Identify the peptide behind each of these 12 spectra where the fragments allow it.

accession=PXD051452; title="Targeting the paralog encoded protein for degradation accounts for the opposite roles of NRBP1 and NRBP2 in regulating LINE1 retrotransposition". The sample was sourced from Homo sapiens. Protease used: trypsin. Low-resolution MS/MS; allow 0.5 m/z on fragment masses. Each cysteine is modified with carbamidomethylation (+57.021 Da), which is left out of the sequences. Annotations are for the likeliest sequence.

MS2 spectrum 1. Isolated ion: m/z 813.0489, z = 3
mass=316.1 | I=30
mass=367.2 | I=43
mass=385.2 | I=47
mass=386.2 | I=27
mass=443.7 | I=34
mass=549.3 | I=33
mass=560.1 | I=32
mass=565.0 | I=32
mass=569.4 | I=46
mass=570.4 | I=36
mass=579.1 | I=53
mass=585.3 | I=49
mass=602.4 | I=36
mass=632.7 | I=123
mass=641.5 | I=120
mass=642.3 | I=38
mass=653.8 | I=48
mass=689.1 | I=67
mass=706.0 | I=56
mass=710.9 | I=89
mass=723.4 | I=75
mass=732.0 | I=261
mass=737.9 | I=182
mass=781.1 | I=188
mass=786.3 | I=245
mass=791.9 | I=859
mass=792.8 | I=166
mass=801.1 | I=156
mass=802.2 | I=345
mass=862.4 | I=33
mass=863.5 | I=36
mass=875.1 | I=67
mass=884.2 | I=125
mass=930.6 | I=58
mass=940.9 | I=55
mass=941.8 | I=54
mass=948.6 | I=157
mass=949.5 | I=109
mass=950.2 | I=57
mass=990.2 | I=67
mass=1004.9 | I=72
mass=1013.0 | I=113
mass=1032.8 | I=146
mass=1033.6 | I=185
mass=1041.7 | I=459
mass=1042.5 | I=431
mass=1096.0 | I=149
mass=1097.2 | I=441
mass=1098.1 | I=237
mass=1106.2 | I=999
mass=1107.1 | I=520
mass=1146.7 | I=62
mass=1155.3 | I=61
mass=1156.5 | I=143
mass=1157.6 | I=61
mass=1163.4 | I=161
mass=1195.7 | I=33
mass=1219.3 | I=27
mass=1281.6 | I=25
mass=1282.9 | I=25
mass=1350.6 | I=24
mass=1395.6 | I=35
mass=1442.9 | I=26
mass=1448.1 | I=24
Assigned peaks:
y3 +HTK	385.2
y5 +SI	585.3
y7 +NM(+31.99)	862.4
y9++ +M(+15.99)Q	569.4
y11 +SG	1281.6
y11++	641.5
y12++ +E	706.0
y15++ +SRL	884.2
y16++ +E	948.6
y17++ +E	1013.0
y18++ +G	1041.7
y19++ +E	1106.2
y19+++	737.9
b10	1156.5
b10++	579.1
b19++	1096.0
y3-H2O	367.2
y19-H2O++	1097.2
b10 iso1	1157.6
Best hit: LLEGEESRLESGM(+15.99)QNM(+31.99)SIHTK - 85% or other - 15%
Modifications: oxidation on M13 and dioxidation on M16 | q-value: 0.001 | Protein match: Keratin, type II cytoskeletal 8 (KRT8, P05787)

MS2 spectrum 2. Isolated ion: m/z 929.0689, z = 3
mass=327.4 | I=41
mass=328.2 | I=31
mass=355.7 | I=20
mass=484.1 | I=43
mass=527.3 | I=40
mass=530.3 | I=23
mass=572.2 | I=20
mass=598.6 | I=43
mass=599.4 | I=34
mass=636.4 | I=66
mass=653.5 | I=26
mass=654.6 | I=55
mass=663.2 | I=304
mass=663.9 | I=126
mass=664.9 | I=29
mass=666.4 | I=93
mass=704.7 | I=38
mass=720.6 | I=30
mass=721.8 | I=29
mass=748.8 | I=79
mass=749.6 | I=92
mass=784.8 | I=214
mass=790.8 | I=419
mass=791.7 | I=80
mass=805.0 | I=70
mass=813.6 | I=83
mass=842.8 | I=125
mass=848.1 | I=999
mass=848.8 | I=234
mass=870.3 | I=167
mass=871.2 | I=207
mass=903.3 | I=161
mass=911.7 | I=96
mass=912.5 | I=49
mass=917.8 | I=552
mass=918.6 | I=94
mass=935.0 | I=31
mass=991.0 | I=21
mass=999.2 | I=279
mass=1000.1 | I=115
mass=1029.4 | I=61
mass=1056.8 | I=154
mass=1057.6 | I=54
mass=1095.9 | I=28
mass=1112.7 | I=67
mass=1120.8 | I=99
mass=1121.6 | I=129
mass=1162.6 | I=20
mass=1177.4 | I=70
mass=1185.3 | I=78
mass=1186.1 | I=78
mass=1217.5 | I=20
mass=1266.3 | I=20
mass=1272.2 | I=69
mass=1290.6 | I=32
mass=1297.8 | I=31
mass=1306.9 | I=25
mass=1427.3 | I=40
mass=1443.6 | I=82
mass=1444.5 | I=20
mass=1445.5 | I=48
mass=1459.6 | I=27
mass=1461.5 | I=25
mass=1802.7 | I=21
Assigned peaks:
y5	653.5
y5++	327.4
y10++	598.6
y11++ +E	663.2
y12++ +D	720.6
y13++ +G	748.8
y14++ +Q(+0.98)	813.6
y15++ +N	870.3
y16++ +E	935.0
y17++ +K	999.2
y17+++	666.4
y18++ +D	1056.8
y18+++	704.7
y19++ +E	1120.8
y20+++ +E	790.8
y22+++ +GN	848.1
b13	1461.5
y20-H2O+++	784.8
b5-H2O	527.3
b9-NH3	1029.4
b13-H2O	1443.6
b16-NH3	1802.7
Best hit: EDGNEEDKENQ(+0.98)GDETQGQQPPQRR - 50% or EDGNEEDKENQGDETQGQQ(+0.98)PPQRR - 15% or EDGNEEDKENQGDETQGQ(+0.98)QPPQRR - 10% or EDGNEEDKEN(+0.98)QGDETQGQQPPQRR - 10% or other - 15%
Positional isomers that this scan does not fully resolve.
Protein match: Y-box-binding protein 1 (YBX1, P67809)

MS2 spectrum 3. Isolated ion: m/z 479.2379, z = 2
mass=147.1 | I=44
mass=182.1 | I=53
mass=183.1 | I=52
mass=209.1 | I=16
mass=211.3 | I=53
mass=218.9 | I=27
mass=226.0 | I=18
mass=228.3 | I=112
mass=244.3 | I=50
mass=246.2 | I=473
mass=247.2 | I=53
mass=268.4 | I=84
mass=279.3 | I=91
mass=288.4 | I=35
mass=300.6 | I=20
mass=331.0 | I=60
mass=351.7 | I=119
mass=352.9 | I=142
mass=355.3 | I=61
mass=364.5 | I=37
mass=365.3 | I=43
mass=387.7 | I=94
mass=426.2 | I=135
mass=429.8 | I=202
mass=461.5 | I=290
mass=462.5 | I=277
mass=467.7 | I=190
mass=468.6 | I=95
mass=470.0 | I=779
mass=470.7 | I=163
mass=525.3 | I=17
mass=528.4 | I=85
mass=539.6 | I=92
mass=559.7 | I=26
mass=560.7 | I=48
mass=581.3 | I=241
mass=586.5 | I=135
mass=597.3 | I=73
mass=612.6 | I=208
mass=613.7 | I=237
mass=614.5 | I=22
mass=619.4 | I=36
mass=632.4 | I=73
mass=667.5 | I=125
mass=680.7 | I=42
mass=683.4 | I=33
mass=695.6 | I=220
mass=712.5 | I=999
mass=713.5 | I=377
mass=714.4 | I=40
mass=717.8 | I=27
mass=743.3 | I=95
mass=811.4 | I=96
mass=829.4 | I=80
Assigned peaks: none
Best hit: not identified

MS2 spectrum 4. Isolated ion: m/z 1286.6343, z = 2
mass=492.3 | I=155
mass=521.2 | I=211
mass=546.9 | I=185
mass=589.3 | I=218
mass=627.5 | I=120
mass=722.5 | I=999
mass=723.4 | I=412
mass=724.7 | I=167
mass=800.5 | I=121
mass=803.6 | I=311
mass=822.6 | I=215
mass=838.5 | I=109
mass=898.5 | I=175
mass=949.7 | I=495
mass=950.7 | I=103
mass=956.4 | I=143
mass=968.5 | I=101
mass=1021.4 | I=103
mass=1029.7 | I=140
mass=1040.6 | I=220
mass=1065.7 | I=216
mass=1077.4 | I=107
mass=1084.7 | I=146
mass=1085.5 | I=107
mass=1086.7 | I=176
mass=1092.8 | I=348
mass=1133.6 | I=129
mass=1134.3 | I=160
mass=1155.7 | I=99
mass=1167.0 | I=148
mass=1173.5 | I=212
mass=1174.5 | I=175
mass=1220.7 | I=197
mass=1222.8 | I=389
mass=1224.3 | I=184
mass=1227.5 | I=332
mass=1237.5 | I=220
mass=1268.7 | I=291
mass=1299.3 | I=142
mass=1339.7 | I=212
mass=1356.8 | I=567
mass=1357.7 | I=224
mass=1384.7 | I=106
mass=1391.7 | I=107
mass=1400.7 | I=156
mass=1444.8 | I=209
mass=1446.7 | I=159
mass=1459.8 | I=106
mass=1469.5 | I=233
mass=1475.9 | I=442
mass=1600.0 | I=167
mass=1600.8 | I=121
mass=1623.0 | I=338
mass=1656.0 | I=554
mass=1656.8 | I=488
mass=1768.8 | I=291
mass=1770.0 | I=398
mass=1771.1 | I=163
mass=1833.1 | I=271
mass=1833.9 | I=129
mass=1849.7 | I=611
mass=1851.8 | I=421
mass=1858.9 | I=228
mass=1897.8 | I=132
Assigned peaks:
y6	722.5
y8 +KV	949.7
y10 +YD	1227.5
y11 +E	1356.8
y14 +GEL	1656.0
y15 +L	1768.8
b6	589.3
b8 +DV	803.6
b15	1623.0
b17 +KV	1849.7
y11-NH3	1339.7
b9-H2O	898.5
b11-H2O	1084.7
y6 iso1	723.4
y8 iso1	950.7
y11 iso1	1357.7
y14 iso1	1656.8
Best hit: TGTEAEDVLGELEYDKVPYSSLR at M+1 - 90%
Modifications: none | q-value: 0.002 | Protein match: Protein capicua homolog (CIC, Q96RK0)

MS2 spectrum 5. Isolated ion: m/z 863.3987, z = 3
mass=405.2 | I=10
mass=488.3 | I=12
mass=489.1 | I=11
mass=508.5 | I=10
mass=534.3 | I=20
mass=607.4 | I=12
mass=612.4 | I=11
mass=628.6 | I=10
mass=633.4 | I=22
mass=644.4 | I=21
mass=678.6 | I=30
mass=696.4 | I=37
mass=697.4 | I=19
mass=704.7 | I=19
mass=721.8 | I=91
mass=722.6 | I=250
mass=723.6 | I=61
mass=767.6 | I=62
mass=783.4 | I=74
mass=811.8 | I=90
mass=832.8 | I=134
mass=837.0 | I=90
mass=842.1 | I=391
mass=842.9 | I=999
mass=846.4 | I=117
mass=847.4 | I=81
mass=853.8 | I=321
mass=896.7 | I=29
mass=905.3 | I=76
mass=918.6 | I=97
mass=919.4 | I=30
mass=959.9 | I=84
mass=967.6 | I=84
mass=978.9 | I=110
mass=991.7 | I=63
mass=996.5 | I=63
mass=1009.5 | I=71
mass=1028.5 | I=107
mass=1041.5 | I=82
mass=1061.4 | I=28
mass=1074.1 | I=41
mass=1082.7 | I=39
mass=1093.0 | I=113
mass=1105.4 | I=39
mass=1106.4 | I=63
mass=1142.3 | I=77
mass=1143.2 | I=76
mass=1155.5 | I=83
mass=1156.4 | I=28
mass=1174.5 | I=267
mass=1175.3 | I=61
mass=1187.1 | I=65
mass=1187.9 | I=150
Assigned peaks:
y5	696.4
y8 +AEA	967.6
y15++	905.3
y16++ +M(+15.99)	978.9
y17++ +V	1028.5
y18++ +E	1093.0
y19++ +Y	1174.5
b5	633.4
b13++	811.8
b19-NH3++ or b19-H2O++	1155.5
y5 iso1	697.4
Best hit: (+26.02)-SQYEVM(+15.99)AEQNRKDAEAWFTSR - 80% or other - 20%

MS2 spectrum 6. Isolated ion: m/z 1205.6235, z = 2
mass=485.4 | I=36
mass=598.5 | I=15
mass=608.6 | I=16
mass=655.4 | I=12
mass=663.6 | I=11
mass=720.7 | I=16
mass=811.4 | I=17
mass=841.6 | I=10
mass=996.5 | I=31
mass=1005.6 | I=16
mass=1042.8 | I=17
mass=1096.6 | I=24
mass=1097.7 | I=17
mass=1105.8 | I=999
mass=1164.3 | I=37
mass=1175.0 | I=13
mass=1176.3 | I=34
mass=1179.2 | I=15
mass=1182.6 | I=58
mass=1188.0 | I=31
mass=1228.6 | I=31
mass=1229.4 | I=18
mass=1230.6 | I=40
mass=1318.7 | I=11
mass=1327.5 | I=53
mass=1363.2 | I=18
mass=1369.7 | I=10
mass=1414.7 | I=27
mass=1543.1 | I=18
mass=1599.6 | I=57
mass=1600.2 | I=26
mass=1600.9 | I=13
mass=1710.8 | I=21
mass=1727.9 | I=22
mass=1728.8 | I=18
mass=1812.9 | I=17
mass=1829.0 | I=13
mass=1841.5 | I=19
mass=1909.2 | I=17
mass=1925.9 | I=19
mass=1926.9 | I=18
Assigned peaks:
y3 +FYR	485.4
y9	1228.6
y10 +V	1327.5
y11 +S	1414.7
y13 +GQ	1599.6
y14 +Q	1727.9
y20++	1105.8
b11	996.5
b13 +SV	1182.6
b18	1812.9
y14-NH3	1710.8
y20-H2O++	1096.6
b13-H2O	1164.3
y9 iso1	1229.4
y14 iso1	1728.8
Best hit: VTPGSGALQGQSVSVW(+15.99)ELLFYR - 40% or other - 60%

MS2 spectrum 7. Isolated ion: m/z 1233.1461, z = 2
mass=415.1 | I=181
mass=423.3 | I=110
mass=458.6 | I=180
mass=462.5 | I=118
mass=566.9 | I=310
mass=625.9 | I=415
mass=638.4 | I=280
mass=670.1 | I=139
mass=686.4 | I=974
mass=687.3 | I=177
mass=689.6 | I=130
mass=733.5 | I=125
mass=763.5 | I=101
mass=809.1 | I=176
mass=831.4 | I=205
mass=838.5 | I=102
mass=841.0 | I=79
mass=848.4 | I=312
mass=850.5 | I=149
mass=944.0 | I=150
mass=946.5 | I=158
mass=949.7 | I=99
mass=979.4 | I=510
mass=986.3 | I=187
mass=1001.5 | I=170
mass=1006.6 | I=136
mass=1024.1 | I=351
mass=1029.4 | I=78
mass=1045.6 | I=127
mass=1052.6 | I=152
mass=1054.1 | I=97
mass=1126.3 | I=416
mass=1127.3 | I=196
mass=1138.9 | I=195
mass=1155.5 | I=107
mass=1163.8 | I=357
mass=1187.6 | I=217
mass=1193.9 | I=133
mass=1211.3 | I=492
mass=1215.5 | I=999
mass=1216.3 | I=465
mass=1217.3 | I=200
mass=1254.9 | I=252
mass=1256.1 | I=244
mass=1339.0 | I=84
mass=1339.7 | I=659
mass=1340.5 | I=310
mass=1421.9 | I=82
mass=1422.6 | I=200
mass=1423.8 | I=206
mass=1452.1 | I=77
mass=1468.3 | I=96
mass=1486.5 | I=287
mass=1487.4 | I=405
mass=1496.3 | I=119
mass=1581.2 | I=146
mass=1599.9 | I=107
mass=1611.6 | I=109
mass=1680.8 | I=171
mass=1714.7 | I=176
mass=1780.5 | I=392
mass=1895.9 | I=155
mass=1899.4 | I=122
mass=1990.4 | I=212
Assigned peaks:
y6	686.4
y12	1339.7
y13 +M(+15.99)	1486.5
y14 +L	1599.9
y15 +D	1714.7
y17++ +AL	949.7
y18++ +L	1006.6
b5	566.9
b6 +A	638.4
b9 +LDL	979.4
b10 +M(+15.99)	1126.3
b15	1680.8
b15++	841.0
b8-H2O	848.4
y8-H2O or a8	838.5
y6 iso1	687.3
b10 iso1	1127.3
Best hit: (+26.02)-NLEALALDLM(+15.99)EPEQAVDLTLPK - 40% or other - 60%

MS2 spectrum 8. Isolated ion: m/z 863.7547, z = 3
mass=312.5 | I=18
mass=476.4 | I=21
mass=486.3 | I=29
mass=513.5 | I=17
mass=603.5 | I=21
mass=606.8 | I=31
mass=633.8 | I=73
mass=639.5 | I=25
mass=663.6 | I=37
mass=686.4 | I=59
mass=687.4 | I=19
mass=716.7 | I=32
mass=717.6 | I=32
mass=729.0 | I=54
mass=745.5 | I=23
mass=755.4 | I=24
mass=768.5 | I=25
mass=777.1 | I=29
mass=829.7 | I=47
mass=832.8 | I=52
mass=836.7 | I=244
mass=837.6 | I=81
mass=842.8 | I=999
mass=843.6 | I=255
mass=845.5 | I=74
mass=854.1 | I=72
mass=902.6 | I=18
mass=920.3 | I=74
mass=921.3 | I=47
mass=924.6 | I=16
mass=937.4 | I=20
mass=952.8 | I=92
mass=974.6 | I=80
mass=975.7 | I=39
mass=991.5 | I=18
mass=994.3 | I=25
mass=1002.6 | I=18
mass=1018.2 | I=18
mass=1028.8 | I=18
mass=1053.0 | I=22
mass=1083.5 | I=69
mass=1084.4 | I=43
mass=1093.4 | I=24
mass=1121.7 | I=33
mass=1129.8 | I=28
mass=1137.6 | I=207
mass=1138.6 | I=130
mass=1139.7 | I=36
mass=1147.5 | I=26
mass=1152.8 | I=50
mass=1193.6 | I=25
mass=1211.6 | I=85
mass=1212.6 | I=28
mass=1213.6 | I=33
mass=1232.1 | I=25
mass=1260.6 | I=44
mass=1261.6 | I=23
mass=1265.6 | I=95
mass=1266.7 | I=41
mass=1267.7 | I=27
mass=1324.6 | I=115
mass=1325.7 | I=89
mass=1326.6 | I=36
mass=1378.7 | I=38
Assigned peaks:
y6	603.5
y8 +EL	845.5
y9 +E	974.6
y10 +Y	1137.6
y11 +K	1265.6
y12 +I	1378.7
y16++	952.8
y20++	1152.8
b4	486.3
b6 +AE	686.4
b8 +SM(+15.99)	920.3
b9 +Y	1083.5
b10 +Q	1211.6
b11 +I	1324.6
b7-H2O	755.4
b6 iso1	687.4
b8 iso1	921.3
y9 iso1	975.7
b9 iso1	1084.4
y10 iso1	1138.6
b10 iso1	1212.6
y11 iso1	1266.7
b11 iso1	1325.7
Best hit: (+42.01)-SRAEAESM(+15.99)YQIKYEELQSLAGK - 85% or other - 15%
Modifications: acetylation on the N-terminus and oxidation on M8 | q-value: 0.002 | Protein match: Keratin, type II cytoskeletal 8 (KRT8, P05787)

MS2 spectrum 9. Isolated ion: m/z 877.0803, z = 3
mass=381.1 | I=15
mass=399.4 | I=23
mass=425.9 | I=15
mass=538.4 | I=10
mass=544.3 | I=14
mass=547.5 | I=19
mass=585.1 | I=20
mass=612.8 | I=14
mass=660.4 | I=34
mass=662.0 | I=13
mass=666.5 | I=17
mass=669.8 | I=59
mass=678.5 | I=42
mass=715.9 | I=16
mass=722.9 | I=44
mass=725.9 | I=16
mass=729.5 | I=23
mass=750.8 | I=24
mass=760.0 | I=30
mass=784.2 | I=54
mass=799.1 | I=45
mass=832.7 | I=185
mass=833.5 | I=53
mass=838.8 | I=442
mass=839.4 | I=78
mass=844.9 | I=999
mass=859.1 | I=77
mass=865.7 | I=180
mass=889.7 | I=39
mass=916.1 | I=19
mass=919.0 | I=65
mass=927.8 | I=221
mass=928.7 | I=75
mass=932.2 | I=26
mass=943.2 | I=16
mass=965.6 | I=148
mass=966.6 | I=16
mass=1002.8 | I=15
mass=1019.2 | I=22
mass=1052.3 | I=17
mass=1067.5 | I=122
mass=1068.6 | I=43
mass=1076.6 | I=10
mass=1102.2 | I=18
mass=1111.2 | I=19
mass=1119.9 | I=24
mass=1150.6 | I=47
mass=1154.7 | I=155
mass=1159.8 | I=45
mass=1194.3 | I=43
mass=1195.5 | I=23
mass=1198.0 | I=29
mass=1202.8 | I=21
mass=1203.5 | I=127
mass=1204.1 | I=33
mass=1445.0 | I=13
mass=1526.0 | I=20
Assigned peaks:
y9	965.6
y13++	722.9
y18++	927.8
y22++	1159.8
y23++ +S	1203.5
b4	399.4
b18++	932.2
b22++	1119.9
y22-H2O++	1150.6
b7-H3PO4	678.5
b14-H3PO4++	669.8
b15-H2O++	760.0
b16-H3PO4++	784.2
b17-H3PO4++ or b16++	832.7
y20++ or b21-H2O++	1067.5
parent-H3PO4+++	844.9
y9 iso1	966.6
Best hit: HSSSPLS(+79.97)PGGPTHLTKPTTTSSSER - 85% or HSSS(+79.97)PLSPGGPTHLTKPTTTSSSER - 10%
Positional isomers that this scan does not fully resolve.
Modifications: phosphorylation on S7 | Protein match: Nuclear receptor corepressor 2 (NCOR2, Q9Y618)

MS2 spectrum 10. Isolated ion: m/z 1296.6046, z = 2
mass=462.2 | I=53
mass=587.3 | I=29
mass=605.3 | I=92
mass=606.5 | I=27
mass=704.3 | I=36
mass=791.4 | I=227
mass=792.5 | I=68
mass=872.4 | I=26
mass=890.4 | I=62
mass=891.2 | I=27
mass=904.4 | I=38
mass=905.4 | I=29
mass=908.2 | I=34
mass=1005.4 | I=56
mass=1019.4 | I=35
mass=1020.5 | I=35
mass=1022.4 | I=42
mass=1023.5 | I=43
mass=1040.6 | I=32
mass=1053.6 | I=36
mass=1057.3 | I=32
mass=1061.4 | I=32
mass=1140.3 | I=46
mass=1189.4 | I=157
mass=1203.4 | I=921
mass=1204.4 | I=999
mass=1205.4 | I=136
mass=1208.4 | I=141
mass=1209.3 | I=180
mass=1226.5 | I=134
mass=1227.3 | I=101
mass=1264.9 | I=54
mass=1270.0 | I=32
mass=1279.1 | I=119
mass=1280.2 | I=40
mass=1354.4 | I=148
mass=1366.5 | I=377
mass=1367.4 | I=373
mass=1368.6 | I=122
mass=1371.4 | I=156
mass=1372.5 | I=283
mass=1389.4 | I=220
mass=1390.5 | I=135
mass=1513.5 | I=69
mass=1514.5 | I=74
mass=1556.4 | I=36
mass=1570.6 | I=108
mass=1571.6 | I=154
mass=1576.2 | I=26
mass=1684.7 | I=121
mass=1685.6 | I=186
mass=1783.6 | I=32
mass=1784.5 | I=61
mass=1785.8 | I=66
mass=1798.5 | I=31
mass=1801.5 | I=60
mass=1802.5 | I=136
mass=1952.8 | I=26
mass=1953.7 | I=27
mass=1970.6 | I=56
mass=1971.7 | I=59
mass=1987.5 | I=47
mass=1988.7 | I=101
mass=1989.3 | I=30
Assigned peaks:
y3 +WEK	462.2
y4 +E(+14.02)	605.3
y5 +V	704.3
y6 +S	791.4
y7 +I	904.4
y8 +D	1019.4
y10 +PS	1203.4
y11 +Y	1366.5
y12 +F	1513.5
y13 +G	1570.6
y14 +N	1684.7
b8	908.2
b9 +N	1022.4
b11 +GF	1226.5
b12 +Y	1389.4
y4-H2O	587.3
b8-H2O	890.4
b9-NH3	1005.4
b10-H2O	1061.4
b11-H2O	1208.4
b11-NH3	1209.3
b12-H2O	1371.4
b12-NH3	1372.5
b16-H2O	1783.6
y6 iso1	792.5
b8-H2O iso1	891.2
b11 iso1	1227.3
y11 iso1	1367.4
b12 iso1	1390.5
y12 iso1	1514.5
Best hit: SVSLTCM(+15.99)INGFYPSDISVE(+14.02)WEK - 75% or SVSLTCM(+15.99)INGFYPSDISVEWE(+14.02)K - 10%
Positional isomers that this scan does not fully resolve.

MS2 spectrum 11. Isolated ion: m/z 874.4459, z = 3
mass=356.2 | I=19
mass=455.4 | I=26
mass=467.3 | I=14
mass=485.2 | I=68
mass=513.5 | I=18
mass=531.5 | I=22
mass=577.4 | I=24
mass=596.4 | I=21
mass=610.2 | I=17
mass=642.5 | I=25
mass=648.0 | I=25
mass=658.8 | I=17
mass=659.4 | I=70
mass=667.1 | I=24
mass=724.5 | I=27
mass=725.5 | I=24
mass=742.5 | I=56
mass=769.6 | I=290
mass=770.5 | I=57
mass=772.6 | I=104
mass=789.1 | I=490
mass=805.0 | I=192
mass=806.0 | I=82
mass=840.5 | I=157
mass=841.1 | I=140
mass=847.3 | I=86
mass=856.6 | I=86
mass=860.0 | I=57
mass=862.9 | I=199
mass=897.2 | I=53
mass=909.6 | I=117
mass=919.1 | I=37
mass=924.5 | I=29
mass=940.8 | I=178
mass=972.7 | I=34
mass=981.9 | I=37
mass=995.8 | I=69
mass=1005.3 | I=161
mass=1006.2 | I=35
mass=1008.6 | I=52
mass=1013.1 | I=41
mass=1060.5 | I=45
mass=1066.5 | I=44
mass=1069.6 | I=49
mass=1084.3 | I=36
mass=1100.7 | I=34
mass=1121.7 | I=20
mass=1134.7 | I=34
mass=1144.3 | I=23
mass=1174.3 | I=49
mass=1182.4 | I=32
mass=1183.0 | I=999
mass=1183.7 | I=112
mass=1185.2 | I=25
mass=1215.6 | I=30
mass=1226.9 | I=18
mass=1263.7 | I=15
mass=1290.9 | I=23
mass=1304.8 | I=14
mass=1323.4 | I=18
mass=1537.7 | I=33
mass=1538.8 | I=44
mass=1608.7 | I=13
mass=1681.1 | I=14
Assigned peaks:
y5	659.4
y6 +L	772.6
y7 +H	909.6
y7++	455.4
y8 +V	1008.6
y9 +L	1121.7
y12++ +PTW(+31.99)	769.6
y13++ +A	805.0
y14++ +A	840.5
y15++ +L	897.2
y16++ +S	940.8
y17++ +E	1005.3
y18++ +E	1069.6
y20++ +PE	1183.0
y20+++	789.1
b6	742.5
b5-NH3	596.4
b8-H2O	924.5
Best hit: EKPEEESLAAPTW(+31.99)LVHLQQVER - 85% or other - 15%
Modifications: dioxidation on W13 | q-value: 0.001 | Protein match: Protein transport protein Sec16A (SEC16A, O15027)

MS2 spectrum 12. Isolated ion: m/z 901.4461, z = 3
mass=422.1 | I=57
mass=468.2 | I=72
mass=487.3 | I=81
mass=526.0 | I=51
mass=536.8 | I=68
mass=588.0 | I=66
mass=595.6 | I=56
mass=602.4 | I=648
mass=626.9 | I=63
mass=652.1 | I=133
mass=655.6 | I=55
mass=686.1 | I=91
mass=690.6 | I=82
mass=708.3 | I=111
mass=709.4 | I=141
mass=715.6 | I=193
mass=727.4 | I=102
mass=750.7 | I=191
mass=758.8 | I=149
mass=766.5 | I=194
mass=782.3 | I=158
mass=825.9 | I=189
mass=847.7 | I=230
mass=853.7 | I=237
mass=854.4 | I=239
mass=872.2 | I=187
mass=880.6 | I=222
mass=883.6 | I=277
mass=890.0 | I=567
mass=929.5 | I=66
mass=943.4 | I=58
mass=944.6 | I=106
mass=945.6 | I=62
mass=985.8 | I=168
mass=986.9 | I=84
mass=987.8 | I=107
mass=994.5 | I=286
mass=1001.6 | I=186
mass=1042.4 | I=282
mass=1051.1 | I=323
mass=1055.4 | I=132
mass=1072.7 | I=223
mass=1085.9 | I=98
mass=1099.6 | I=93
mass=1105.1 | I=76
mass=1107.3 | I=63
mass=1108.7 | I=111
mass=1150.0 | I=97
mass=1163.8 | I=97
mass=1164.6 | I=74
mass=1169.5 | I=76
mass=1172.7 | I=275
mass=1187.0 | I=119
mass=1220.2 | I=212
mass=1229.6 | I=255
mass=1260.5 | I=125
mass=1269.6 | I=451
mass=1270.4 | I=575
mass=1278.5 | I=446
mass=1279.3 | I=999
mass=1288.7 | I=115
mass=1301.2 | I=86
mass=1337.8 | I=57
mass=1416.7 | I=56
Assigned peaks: none
Best hit: unknown